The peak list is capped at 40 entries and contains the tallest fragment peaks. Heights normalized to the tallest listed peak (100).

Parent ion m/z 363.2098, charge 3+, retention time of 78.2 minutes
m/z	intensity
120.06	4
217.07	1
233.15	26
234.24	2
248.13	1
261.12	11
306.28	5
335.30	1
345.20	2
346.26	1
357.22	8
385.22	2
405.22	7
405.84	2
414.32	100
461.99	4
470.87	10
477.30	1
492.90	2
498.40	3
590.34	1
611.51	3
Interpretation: FITDLIHTK (confident)
Modified residues: none; Monoisotopic mass: 1086.6073 Da; Error: +0.2 ppm; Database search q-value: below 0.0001; Protein's organism: Staphylococcus aureus; Precursor neutral mass: 1086.608 Da
Peaks accounted for:
120.06	4	?
217.07	1	?
233.15	26	a2+
234.24	2	?
248.13	1	y2+
261.12	11	b2+
306.28	5	y5++
335.30	1	?
345.20	2	?
346.26	1	?
357.22	8	p-H2O+++
385.22	2	y3+
405.22	7	y7-H2O++
405.84	2	?
414.32	100	y7++
461.99	4	y8-H2O++
470.87	10	y8++
477.30	1	b4+
492.90	2	?
498.40	3	y4+
590.34	1	b5+
611.51	3	y5+

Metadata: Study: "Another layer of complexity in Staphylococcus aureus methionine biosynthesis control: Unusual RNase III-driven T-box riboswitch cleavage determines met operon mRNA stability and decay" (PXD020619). The specimen is from Staphylococcus aureus subsp. aureus str. Newman. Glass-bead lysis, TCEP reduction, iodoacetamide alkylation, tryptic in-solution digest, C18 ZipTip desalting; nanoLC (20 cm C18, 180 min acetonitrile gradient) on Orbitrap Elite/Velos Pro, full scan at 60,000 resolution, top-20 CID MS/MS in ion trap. Sample conditions: strain: Newman; material: cells; medium: chemically defined medium without methionine; treatment: methionine addition after methionine deprivation; dose: 10 mM methionine; time: 60 min after methionine addition; method: Orbitrap Elite, label-free. Enzymatic digestion was performed using trypsin. Fragmentation | CID. The fragment scans are low resolution (about ±0.5 m/z).